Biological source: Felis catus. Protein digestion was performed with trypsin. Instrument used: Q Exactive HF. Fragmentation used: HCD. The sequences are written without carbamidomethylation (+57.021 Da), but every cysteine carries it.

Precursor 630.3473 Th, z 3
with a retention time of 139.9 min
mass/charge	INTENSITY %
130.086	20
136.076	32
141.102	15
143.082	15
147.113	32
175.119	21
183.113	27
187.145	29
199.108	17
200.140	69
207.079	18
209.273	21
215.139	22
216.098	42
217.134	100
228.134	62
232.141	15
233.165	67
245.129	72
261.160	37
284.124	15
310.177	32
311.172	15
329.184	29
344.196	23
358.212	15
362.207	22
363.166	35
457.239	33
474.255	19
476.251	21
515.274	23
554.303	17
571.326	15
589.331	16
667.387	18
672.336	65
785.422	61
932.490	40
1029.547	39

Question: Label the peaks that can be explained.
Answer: 147.113 -> y1, 310.177 -> y2, 457.239 -> y3, 672.336 -> y5, 785.422 -> y6, 932.490 -> y7, 1029.547 -> y8, 515.274 -> y8^2, 261.160 -> b2, 362.207 -> b3, 589.331 -> b5, 130.086 -> y1-17, 344.196 -> b3-18, 571.326 -> b5-18, 233.165 -> a2, 187.145 -> internal-TL-28, 200.140 -> internal-LN-28, 215.139 -> internal-TL, 216.098 -> internal-SQ, 217.134 -> internal-PF-28, 228.134 -> internal-LN, 245.129 -> internal-PF, 311.172 -> internal-TLN-18, 329.184 -> internal-TLN, 358.212 -> internal-PFI, 363.166 -> internal-SQF, 476.251 -> internal-FTLN, 136.076 -> imm Y

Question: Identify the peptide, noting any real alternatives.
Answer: IFTLNLSAPFISQFYK, probability 99%

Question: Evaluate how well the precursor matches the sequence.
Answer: The error is +3.5 ppm, given a calculated m/z of 630.3451.

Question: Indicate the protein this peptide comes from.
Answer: Adenosine kinase (ADK, A0ABI8A0C3), residues 238 to 253.

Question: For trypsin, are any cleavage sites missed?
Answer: None present.

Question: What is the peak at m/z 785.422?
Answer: The ion observed at m/z 785.422 is y6. It represents the last 6 residues (ISQFYK), charge 1+.